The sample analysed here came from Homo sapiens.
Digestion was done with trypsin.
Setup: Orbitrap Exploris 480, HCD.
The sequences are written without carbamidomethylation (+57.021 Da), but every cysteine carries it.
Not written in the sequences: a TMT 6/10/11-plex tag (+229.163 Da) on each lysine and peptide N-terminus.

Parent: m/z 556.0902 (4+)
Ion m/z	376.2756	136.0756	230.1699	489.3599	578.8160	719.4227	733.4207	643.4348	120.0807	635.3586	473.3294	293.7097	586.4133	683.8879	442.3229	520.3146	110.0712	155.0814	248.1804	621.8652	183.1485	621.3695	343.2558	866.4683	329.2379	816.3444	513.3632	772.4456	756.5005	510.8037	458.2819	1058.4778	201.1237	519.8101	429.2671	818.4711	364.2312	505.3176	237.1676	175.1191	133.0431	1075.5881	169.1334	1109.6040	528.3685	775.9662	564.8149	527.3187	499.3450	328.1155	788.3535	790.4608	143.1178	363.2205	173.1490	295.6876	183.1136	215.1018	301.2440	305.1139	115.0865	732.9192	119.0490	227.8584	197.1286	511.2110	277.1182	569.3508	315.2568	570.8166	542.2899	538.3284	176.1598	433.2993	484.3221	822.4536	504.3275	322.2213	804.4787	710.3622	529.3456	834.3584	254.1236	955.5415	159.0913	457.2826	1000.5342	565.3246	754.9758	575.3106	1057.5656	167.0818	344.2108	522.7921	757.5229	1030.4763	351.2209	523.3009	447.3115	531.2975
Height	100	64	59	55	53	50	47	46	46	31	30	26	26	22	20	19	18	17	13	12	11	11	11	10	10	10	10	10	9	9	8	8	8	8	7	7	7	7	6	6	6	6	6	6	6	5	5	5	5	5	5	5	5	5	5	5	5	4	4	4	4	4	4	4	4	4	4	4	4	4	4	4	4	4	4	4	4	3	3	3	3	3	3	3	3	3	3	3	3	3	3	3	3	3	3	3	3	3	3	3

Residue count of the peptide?
Length: 17 residues.

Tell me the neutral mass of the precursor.
The calculation (m/z − 1.00728) × 4 returns 2220.332 Da.

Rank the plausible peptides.
VLASGDNNRIPVIGPLK, 0.99

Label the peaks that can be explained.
{"155.0814": "internal GP", "169.1334": "internal PV-CO", "197.1286": "internal PV", "230.1699": "intact tag", "293.7097": "y3++", "301.2440": "a1", "322.2213": "y4++", "329.2379": "b1", "376.2756": "y1", "442.3229": "b2", "489.3599": "y2", "513.3632": "b3", "578.8160": "b9++", "586.4133": "y3", "635.3586": "b10++", "643.4348": "y4", "683.8879": "b11++", "733.4207": "b12++", "772.4456": "b6", "818.4711": "b14++", "1000.5342": "b8"}

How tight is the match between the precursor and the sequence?
By calculation the m/z is 556.0913, which means an error of -1.9 ppm.

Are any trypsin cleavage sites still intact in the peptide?
missed=1; after R9.

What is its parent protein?
Lysosomal phospholipase A and acyltransferase (PLA2G15, Q8NCC3), residues 239 to 255.

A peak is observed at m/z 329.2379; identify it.
m/z 329.2379 is identified as b1, representing the first residue (V), charge 1+.